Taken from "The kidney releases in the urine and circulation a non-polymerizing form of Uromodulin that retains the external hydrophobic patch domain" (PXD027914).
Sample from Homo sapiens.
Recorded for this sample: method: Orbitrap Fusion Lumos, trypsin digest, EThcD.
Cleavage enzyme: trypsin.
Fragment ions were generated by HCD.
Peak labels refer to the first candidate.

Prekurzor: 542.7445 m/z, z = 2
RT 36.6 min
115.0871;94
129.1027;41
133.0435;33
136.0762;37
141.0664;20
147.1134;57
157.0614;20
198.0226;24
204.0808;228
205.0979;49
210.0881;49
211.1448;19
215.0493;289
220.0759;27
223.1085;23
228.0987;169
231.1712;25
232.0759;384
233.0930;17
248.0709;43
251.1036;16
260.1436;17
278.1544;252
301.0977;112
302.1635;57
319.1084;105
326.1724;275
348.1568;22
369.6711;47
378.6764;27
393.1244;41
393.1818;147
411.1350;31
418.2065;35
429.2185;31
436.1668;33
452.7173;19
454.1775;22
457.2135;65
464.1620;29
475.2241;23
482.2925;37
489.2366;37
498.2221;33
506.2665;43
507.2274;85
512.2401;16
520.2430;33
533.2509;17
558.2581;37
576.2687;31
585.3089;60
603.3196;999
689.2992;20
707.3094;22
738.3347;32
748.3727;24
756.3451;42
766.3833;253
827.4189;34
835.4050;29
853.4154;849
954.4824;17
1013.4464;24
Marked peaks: 147.1134 y1+; 278.1544 y2+; 393.1818 y3+; 506.2665 y4+; 603.3196 y5+; 302.1635 y5++; 766.3833 y6+; 853.4154 y7+; 1013.4464 y8+; 507.2274 y8++; 232.0759 b2+; 319.1084 b3+; 129.1027 y1-H2O+; 260.1436 y2-H2O+; 489.2366 y4-NH3+; 585.3089 y5-H2O+; 748.3727 y6-H2O+; 835.4050 y7-H2O+; 418.2065 y7-H2O++; 498.2221 y8-H2O++; 301.0977 b3-H2O+; 464.1620 b4-H2O+; 204.0808 a2+; 211.1448 int PL; 220.0759 int C[Carbamidomethyl]S-CO; 223.1085 int SY-CO; 233.0930 int SY-H2O; 248.0709 int C[Carbamidomethyl]S; 251.1036 int SY; 326.1724 int PLD; 348.1568 int SYP; 393.1244 int C[Carbamidomethyl]SY-H2O; 411.1350 int C[Carbamidomethyl]SY; 457.2135 int PLDM; 133.0435 imm. C(cam); 136.0762 imm. Y
Sequence: AC[Carbamidomethyl]SYPLDMK
Certainty: firm, 99%
Molecular formula: C46H73N11O15S2; Error: +1.4 ppm; Share of listed intensity explained: 78%; Cleavages seen: 8 of 8; Protein's organism: Homo sapiens; Precursor neutral mass: 1083.474 Da; Cleavage: one end was not made by the enzyme